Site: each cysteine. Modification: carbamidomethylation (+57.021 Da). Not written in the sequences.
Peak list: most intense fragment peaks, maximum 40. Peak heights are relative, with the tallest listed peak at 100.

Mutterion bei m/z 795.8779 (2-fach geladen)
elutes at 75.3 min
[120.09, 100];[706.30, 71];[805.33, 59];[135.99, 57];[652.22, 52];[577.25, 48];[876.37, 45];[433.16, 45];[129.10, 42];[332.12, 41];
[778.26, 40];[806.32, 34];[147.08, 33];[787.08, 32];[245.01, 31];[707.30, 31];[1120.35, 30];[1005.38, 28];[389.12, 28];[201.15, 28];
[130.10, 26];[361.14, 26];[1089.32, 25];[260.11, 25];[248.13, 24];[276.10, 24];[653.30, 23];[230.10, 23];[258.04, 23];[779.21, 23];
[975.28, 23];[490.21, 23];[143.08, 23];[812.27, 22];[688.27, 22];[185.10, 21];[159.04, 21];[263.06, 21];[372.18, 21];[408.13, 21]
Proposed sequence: QFLLNYCPFTCK - 0.98
Modified residues: only the fixed ones | Chemical formula: C73H107N17O19S2 | Precursor mass error: +2.6 ppm | Backbone bonds with an ion: 8 of 11 | Precursor neutral mass: 1589.741 Da | Order taken from the database: Q1-F2, P8-F9, T10-C11
Peak annotations: 120.09 immonium F, 129.10 y1-H2O, 135.99 immonium Y, 147.08 y1, 248.13 a2, 258.04 b2-H2O, 276.10 b2, 361.14 a3, 372.18 b3-NH3, 389.12 b3, 408.13 y3, 652.22 y5, 653.30 y5 13C, 787.08 parent-H2O^2, 812.27 y6, 975.28 y7, 1089.32 y8

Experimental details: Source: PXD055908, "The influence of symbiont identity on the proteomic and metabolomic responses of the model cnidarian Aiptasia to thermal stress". The material is from Exaiptasia diaphana. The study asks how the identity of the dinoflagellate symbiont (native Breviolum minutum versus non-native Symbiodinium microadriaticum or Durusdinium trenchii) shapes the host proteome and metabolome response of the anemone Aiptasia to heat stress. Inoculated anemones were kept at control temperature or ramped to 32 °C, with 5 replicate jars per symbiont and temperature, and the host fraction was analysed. Recorded for this sample: material: host tissue fraction (symbionts removed). Peptides were produced with trypsin as the protease. Recorded with HCD fragmentation (instrument: Orbitrap Fusion Lumos). Fragment tolerance: 0.5 m/z.